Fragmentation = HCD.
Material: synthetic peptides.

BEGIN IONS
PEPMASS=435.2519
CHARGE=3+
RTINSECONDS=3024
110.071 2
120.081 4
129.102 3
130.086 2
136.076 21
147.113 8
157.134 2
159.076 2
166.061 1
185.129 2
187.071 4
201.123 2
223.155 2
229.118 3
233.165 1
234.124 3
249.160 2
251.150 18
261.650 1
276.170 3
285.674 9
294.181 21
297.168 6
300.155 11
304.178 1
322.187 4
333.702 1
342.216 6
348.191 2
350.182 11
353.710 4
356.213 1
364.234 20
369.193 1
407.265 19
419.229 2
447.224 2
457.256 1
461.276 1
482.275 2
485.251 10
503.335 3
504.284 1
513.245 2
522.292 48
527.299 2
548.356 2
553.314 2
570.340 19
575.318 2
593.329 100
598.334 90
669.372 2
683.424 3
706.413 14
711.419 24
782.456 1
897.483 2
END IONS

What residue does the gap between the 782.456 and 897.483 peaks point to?
It works out to 115.027, which fits aspartate (D) (residue mass 115.027).

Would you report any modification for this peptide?
No, none to report.

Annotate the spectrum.
y1 +K (147.113), y2 +F (294.181), y3 +L (407.265), y4 +D (522.292), y4 2+ (261.650), y5 +A (593.329), y5 2+ (297.168), y6 +L (706.413), y6 2+ (353.710), y9 2+ +LAY (527.299), b2 +IH (251.150), b3 +L (364.234), b5 +AY (598.334), b6 +L (711.419), b6 2+ (356.213), b7 +A (782.456), b8 +D (897.483), y1-H2O (129.102), y1-NH3 (130.086), y2-H2O (276.170), y4-H2O (504.284), y5-H2O (575.318), a2 (223.155), a5 (570.340), a6 (683.424), int LA-CO (157.134), int AD-CO (159.076), int LA (185.129), int AD (187.071), int DL-CO (201.123), int DL (229.118), int LAD (300.155), int HLA (322.187), int LAY (348.191), int AYLA (419.229), int ADLF (447.224), int LAYL (461.276), int HLAY (485.251), imm H (110.071), imm F (120.081), imm Y (136.076)

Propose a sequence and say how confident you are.
IHLAYLADLFK
Estimated confidence: 99%
Runners-up: none

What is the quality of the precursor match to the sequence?
The mass error is +0.2 ppm, as the calculated m/z is 435.2518.

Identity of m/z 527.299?
m/z 527.299 corresponds to y9 2+, i.e. the last 9 residues (LAYLADLFK), charge 2+.

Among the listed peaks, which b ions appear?
b2, b3, b5, b6, b7 and b8.

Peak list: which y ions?
y1, y2, y3, y4, y5, y6 and y9.